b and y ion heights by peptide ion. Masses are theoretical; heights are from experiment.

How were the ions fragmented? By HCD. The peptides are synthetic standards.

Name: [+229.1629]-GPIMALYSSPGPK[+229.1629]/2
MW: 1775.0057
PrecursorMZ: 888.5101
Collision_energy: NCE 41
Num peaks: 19
287.192 48 b1
376.276 25 y1
384.244 16 b2
473.328 61 y2
497.328 62 b3
530.350 27 y3
627.403 100 y4
628.369 83 b4
699.406 77 b5
714.435 17 y5
801.467 12 y6
812.490 41 b6
964.530 8 y7
975.553 15 b7
1062.586 8 b8
1077.614 3 y8
1148.651 2 y9
1149.618 4 b9
1279.692 1 y10

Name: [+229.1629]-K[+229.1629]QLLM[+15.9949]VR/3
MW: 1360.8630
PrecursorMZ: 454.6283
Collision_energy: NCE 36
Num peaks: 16
175.119 67 y1
274.187 12 y2
294.218 19 b1++
358.247 42 b2++
388.228 1 y6++
414.789 81 b3++
421.223 1 y3
471.331 100 b4++
534.307 3 y4
544.849 29 b5++
587.428 3 b1
594.383 8 b6++
647.391 3 y5
715.487 1 b2
775.449 4 y6
941.655 3 b4

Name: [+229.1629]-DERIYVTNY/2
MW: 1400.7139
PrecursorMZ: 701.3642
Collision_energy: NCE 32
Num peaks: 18
182.081 15 y1
296.124 22 y2
345.197 59 b1
372.216 10 b4++
397.172 7 y3
453.748 47 b5++
474.240 20 b2
503.282 27 b6++
553.806 40 b7++
610.827 65 b8++
630.341 11 b3
743.425 5 b4
906.488 22 b5
928.489 19 y7
1005.557 19 b6
1057.531 100 y8
1106.604 11 b7
1220.647 7 b8

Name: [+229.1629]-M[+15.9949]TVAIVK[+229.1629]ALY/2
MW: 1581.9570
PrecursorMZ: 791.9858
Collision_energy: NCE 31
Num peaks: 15
377.206 25 b1
478.253 16 b2
577.322 9 b3
609.388 46 b7++
644.907 75 b8++
648.359 17 b4
701.449 100 b9++
723.460 37 y4
761.443 23 b5
822.529 42 y5
860.511 17 b6
935.613 26 y6
1006.650 52 y7
1105.718 67 y8
1206.766 47 y9

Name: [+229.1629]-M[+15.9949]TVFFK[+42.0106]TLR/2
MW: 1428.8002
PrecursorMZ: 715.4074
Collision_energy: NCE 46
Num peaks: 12
175.119 100 y1
288.203 20 y2
377.206 7 b1
389.251 10 y3
478.253 6 b2
559.356 9 y4
577.322 9 b3
706.425 7 y5
724.390 6 b4
853.493 10 y6
952.561 53 y7
1053.609 13 y8